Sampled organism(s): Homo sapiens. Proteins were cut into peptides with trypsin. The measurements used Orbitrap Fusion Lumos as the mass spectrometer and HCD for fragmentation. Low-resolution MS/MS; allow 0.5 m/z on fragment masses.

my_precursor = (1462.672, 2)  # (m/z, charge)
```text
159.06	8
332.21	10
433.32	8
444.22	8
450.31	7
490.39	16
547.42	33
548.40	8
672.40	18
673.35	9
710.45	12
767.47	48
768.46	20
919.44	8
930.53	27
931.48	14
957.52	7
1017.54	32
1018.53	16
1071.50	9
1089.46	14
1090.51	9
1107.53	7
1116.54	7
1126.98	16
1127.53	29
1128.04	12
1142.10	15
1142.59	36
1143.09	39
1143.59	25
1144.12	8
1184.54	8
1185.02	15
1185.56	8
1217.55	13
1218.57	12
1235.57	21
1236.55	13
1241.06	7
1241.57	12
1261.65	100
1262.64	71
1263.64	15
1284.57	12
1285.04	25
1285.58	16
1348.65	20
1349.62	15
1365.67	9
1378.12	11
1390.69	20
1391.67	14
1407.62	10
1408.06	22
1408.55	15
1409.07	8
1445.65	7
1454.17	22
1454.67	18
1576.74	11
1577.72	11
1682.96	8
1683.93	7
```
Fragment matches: 159.06 (imm W) | 332.21 (y3) | 433.32 (y4) | 444.22 (b4) | 490.39 (y5) | 547.42 (y6) | 548.40 (y6 isotope) | 672.40 (b6) | 673.35 (b6 isotope) | 710.45 (y7) | 767.47 (y8) | 768.46 (y8 isotope) | 919.44 (b8) | 930.53 (y9) | 931.48 (y9 isotope) | 1017.54 (y10) | 1018.53 (y10 isotope) | 1089.46 (b10-H2O) | 1090.51 (b10-H2O isotope) | 1107.53 (b10) | 1126.98 (y21 2+) | 1185.02 (y22 2+) | 1217.55 (b11-H2O) | 1235.57 (b11) | 1236.55 (b11 isotope) | 1241.06 (y23 2+) | 1261.65 (y12) | 1262.64 (y12 isotope) | 1284.57 (y24 2+) | 1348.65 (b12) | 1349.62 (b12 isotope) | 1378.12 (y25 2+) | 1390.69 (y13) | 1391.67 (y13 isotope) | 1576.74 (y15) | 1577.72 (y15 isotope)
Possible identities:
* IGWSLDSC(cam)STQLGEEPFSYGYGGTGKK | 99%
Elemental formula: C129H190N32O44S; Explained intensity: 63%; Cleavages seen: 19 of 26; Source protein: Heterogeneous nuclear ribonucleoprotein U-like protein 1 (HNRNPUL1, Q9BUJ2); Protein positions: 284-310; Taxon: Homo sapiens; Precursor neutral mass: 2923.329 Da; Residues the ladder does not order: I1-G2, S7-C8, S9-T10, G13-E14, P16-F17, G25-K27